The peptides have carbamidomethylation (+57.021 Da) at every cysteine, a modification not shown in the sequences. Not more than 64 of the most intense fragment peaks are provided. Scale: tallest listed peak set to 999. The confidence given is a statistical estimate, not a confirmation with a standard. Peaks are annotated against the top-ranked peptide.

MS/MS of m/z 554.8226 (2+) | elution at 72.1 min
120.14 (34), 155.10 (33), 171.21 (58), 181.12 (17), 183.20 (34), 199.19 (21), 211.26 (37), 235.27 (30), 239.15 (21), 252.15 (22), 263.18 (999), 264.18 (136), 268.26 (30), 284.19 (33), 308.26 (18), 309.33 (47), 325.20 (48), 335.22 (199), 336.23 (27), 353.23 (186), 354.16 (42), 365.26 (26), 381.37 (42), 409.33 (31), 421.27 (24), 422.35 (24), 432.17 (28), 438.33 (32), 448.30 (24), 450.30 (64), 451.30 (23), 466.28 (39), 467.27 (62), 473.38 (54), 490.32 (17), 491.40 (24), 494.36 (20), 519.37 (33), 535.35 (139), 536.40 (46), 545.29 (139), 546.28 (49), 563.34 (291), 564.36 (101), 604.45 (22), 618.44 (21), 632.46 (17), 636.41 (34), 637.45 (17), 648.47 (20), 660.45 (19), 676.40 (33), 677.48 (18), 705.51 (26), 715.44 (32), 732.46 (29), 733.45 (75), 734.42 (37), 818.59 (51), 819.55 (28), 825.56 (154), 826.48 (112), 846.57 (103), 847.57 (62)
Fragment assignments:
- immonium F, 120.14
- b2, 171.21
- y2, 263.18
- b3, 284.19
- a4, 353.23
- b4, 381.37
- b5, 438.33
- y4, 473.38
- b6, 535.35
- b6 13C, 536.40
- b7-H2O, 618.44
- b7, 636.41
- b7 13C, 637.45
- a8, 705.51
- b8-H2O, 715.44
- b8, 733.45
- b8 13C, 734.42
- a9, 818.59
- y8, 825.56
- b9, 846.57
- b9 13C, 847.57
Proposed peptide: LGIPGPTPLPF
Confidence: confident
Lower-ranked matches: none in contention
Modified residues: none; Molecular formula: C55H85N11O13; Error: -2.0 ppm; Explained intensity: 52%; Cleavages seen: 8 of 10; Observed mass: 1107.631 Da; Stretches of unproven order: L1-G2, P10-F11

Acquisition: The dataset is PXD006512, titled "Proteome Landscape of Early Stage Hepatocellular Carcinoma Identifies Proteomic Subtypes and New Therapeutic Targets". Source species: Homo sapiens. Enzyme used for proteolysis: trypsin. Fragmentation by HCD; spectra measured on Orbitrap Fusion. Expect fragment mass errors of up to 0.5 m/z.